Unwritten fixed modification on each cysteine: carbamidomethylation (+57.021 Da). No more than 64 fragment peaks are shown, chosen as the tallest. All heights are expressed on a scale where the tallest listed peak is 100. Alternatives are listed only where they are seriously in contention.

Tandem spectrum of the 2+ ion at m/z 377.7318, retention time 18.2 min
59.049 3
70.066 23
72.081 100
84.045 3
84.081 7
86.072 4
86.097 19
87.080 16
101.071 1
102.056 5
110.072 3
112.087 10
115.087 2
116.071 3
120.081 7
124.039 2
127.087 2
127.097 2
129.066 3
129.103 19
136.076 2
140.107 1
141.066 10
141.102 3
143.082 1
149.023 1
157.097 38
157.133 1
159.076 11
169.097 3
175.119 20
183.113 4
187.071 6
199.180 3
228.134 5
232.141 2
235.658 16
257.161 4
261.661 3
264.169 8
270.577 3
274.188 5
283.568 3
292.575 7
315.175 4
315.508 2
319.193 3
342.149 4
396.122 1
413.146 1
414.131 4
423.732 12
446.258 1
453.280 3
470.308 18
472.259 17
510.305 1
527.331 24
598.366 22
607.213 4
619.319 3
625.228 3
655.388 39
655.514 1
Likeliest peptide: VGAGPVVR (high)
Formula: C33H59N11O9 | Intensity explained: 64% | Bond coverage: 6 of 7 | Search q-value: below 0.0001 | Observed mass: 753.449 Da | Order not fixed by the main ion series: P5-V6
Fragment ions:
175.12 y(1) +R
274.19 y(2) +V
470.31 y(4) +PV
235.66 y(4)(2+)
527.33 y(5) +G
264.17 y(5)(2+)
598.37 y(6) +A
655.39 y(7) +G
157.10 b(2) +VG
228.13 b(3) +A
257.16 y(2)-17
453.28 y(4)-17
510.31 y(5)-17
129.10 a(2)
101.07 internal GA-28
129.07 internal GA
70.07 imm. P
72.08 imm. V
112.09 imm. R-17

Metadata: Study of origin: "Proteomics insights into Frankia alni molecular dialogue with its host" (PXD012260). The sample derives from Frankia alni ACN14a. The sample: strain: ACN14a. Enzyme used for proteolysis: trypsin. Spectra were acquired on Q Exactive.